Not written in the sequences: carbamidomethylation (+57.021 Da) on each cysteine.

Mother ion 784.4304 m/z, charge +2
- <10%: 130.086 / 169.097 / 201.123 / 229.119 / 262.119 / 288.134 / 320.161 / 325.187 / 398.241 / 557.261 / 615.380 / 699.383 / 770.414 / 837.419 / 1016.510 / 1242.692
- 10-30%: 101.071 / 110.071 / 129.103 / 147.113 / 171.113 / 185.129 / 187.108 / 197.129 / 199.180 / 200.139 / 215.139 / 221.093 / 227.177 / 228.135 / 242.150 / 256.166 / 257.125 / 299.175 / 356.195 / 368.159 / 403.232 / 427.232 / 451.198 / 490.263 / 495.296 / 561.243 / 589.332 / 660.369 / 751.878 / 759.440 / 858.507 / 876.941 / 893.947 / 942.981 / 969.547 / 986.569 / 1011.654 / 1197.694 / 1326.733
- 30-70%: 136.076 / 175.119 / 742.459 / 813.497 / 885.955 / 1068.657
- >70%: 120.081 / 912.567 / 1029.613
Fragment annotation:
101.07: imm. Q
120.08: imm. F
129.10: y1-H2O
130.09: y1-NH3
136.08: imm. Y
147.11: y1
221.09: b2
228.14: int AVG
257.13: int GAQ
299.18: int AVGA
356.20: int VGAQ
368.16: b3
398.24: int QVVA
451.20: b4-H2O
490.26: y5
589.33: y6
660.37: y7
759.44: y8
858.51: y9
969.55: y10-NH3
986.57: y10
Best candidate: YGFTIQVVAVGAQSK 99%
Calculated mass: 1566.8406 Da
Backbone bonds with an ion: 9 of 14
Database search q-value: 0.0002
Source protein: DamX-related protein (VC_A0573, Q9KM16)
Position in protein: 104-118
Protein's organism: Vibrio cholerae
Measured neutral mass: 1566.846 Da

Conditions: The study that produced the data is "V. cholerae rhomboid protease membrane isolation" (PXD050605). The origin of the sample is Vibrio cholerae O1 biovar El Tor str. N16961. Sample conditions: strain: N16961; material: membrane fraction; fraction: gel band 10. Digestion enzyme: trypsin. What were the spectra measured on? Orbitrap Fusion Lumos.